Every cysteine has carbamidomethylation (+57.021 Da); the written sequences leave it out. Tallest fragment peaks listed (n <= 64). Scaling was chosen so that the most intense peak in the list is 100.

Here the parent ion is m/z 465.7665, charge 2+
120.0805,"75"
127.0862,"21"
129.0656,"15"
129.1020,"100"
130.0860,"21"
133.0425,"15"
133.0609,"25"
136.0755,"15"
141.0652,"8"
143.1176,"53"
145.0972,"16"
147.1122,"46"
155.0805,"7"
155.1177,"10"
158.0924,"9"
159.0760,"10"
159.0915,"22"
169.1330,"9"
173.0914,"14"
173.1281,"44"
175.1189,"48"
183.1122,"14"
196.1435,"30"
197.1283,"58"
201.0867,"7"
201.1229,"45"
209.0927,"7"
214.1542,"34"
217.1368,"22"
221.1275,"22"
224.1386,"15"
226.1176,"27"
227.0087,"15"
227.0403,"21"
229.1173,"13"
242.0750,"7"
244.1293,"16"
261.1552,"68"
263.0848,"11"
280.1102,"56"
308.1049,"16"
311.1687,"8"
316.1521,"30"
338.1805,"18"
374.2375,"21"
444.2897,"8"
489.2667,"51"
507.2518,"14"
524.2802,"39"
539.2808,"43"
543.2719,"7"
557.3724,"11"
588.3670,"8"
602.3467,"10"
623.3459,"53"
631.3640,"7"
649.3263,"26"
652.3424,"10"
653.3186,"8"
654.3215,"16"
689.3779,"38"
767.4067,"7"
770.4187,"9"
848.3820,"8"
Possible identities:
1. QLSLDINK - 0.99
PTMs: none
Share of listed intensity explained: 31%
Measured neutral mass: 929.518 Da
Order not fixed by the main ion series: Q1-L2
Assignments:
120.0805,"75" "n/a"
127.0862,"21" "n/a"
129.0656,"15" "n/a"
129.1020,"100" "y1-H2O"
130.0860,"21" "y1-NH3"
133.0425,"15" "n/a"
133.0609,"25" "n/a"
136.0755,"15" "n/a"
141.0652,"8" "n/a"
143.1176,"53" "n/a"
145.0972,"16" "n/a"
147.1122,"46" "y1"
155.0805,"7" "n/a"
155.1177,"10" "n/a"
158.0924,"9" "n/a"
159.0760,"10" "n/a"
159.0915,"22" "n/a"
169.1330,"9" "n/a"
173.0914,"14" "n/a"
173.1281,"44" "n/a"
175.1189,"48" "n/a"
183.1122,"14" "n/a"
196.1435,"30" "n/a"
197.1283,"58" "n/a"
201.0867,"7" "n/a"
201.1229,"45" "n/a"
209.0927,"7" "n/a"
214.1542,"34" "a2"
217.1368,"22" "n/a"
221.1275,"22" "n/a"
224.1386,"15" "b2-H2O"
226.1176,"27" "n/a"
227.0087,"15" "n/a"
227.0403,"21" "n/a"
229.1173,"13" "n/a"
242.0750,"7" "n/a"
244.1293,"16" "y2-NH3"
261.1552,"68" "y2"
263.0848,"11" "n/a"
280.1102,"56" "n/a"
308.1049,"16" "n/a"
311.1687,"8" "b3-H2O"
316.1521,"30" "n/a"
338.1805,"18" "n/a"
374.2375,"21" "y3"
444.2897,"8" "n/a"
489.2667,"51" "y4"
507.2518,"14" "n/a"
524.2802,"39" "n/a"
539.2808,"43" "b5-H2O"
543.2719,"7" "n/a"
557.3724,"11" "n/a"
588.3670,"8" "n/a"
602.3467,"10" "y5"
623.3459,"53" "n/a"
631.3640,"7" "n/a"
649.3263,"26" "n/a"
652.3424,"10" "n/a"
653.3186,"8" "n/a"
654.3215,"16" "n/a"
689.3779,"38" "y6"
767.4067,"7" "n/a"
770.4187,"9" "n/a"
848.3820,"8" "n/a"

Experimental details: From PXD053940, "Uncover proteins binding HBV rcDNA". The specimen is from Homo sapiens. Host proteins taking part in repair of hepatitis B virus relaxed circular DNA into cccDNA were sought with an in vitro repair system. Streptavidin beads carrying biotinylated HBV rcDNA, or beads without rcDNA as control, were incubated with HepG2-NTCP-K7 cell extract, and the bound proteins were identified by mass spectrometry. Sample conditions: strain: HepG2-NTCP-K7; material: cell extract; time: 5 min; extract: streptavidin bead pull-down, urea elution. Proteolytic enzyme: trypsin. Fragmentation by HCD; spectra measured on Orbitrap Exploris 480.